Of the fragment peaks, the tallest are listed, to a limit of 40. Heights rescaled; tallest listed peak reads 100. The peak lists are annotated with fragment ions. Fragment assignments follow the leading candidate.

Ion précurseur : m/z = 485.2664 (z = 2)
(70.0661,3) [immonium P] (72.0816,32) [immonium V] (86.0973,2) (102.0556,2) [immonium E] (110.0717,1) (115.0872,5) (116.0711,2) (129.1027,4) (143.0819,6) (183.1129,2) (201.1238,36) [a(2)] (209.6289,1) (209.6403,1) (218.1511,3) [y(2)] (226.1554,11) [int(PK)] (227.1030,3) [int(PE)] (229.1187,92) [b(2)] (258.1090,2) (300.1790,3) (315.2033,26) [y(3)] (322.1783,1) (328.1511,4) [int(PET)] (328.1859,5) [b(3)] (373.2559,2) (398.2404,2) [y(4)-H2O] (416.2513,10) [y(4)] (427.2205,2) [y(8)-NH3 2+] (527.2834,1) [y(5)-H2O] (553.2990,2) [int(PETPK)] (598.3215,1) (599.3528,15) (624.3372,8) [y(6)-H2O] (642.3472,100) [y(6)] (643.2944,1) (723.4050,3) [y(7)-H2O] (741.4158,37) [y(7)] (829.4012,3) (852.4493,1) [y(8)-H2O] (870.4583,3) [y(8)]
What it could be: {"VEVPETPKA": "99%"}
Mods: none
Chemical formula: C43H72N10O15
Calculated mass: 968.5179 Da
Share of listed intensity explained: 88%
Taxon: Homo sapiens
Residues the ladder does not order: P4-E5, K8-A9

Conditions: Sample organism: Homo sapiens. Experimental condition: material: ovarian tumor tissue; clinical group: high-grade serous ovarian carcinoma; extract: MHC class I immunoprecipitated peptides (W6/32). Which protease was used? None; the peptides were measured undigested. The data come from Q Exactive HF.